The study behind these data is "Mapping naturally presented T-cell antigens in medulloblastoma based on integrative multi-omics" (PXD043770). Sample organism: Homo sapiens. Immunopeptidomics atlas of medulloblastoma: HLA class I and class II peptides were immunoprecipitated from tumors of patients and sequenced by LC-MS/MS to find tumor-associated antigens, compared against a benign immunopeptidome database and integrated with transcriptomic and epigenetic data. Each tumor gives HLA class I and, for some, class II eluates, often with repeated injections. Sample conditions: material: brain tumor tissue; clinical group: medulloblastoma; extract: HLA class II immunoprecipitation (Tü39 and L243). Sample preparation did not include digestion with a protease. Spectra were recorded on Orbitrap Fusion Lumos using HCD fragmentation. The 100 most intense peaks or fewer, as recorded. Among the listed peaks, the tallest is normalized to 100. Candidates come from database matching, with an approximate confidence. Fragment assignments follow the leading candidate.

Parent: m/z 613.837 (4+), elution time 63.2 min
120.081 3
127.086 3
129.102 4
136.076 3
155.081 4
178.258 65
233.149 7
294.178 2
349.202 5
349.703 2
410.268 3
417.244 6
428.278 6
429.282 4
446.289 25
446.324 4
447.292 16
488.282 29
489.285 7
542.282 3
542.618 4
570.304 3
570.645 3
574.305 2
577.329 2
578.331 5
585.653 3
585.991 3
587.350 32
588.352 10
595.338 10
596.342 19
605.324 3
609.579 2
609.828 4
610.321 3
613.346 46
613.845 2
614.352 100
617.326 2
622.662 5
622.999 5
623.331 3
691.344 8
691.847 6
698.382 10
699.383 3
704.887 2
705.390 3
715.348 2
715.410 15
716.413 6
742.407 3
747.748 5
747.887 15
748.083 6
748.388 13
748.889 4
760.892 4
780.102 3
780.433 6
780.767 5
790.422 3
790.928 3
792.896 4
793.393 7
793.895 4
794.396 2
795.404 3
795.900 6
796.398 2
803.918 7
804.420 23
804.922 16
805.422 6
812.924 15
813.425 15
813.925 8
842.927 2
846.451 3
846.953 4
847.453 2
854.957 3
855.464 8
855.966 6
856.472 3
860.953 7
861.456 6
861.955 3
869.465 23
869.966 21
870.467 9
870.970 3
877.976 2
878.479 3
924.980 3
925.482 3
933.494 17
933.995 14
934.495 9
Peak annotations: 294.178 -> y5^2, 349.202 -> y6-H2O^2, 349.703 -> y6-H2O^2 isotope, 417.244 -> y3, 488.282 -> y4, 489.285 -> y4 isotope, 542.282 -> b14^3, 542.618 -> b14^3 isotope, 587.350 -> y5, 588.352 -> y5 isotope, 609.579 -> precursor-NH3^4, 609.828 -> precursor-NH3^4 isotope, 622.662 -> b16^3, 622.999 -> b16^3 isotope, 623.331 -> b16^3 2nd isotope, 698.382 -> y6-NH3, 699.383 -> y6-NH3 isotope, 704.887 -> b12^2, 705.390 -> b12^2 isotope, 715.410 -> y6, 716.413 -> y6 isotope, 747.748 -> y19^3, 748.083 -> y19^3 isotope, 760.892 -> b13-NH3^2, 780.102 -> y20^3, 780.433 -> y20^3 isotope, 780.767 -> y20^3 2nd isotope, 803.918 -> b14-H2O^2, 812.924 -> b14^2, 813.425 -> b14^2 isotope, 813.925 -> b14^2 2nd isotope, 860.953 -> b15-NH3^2, 861.456 -> b15-NH3^2 isotope, 861.955 -> b15-NH3^2 2nd isotope, 869.465 -> b15^2, 869.966 -> b15^2 isotope, 870.467 -> b15^2 2nd isotope, 870.970 -> b15^2 3rd isotope, 878.479 -> b8-NH3, 924.980 -> b16-NH3^2, 925.482 -> b16-NH3^2 isotope, 933.494 -> b16^2, 933.995 -> b16^2 isotope, 934.495 -> b16^2 2nd isotope
Proposed peptides:
- NPSQAKLRRELDESLQVAERL | 0.99
Mods: none
Chemical formula: C103H178N34O35
Bonds covered: 8 of 20
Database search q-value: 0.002
Protein: Clusterin (CLU, P10909)
Species: Homo sapiens
Measured neutral mass: 2451.319 Da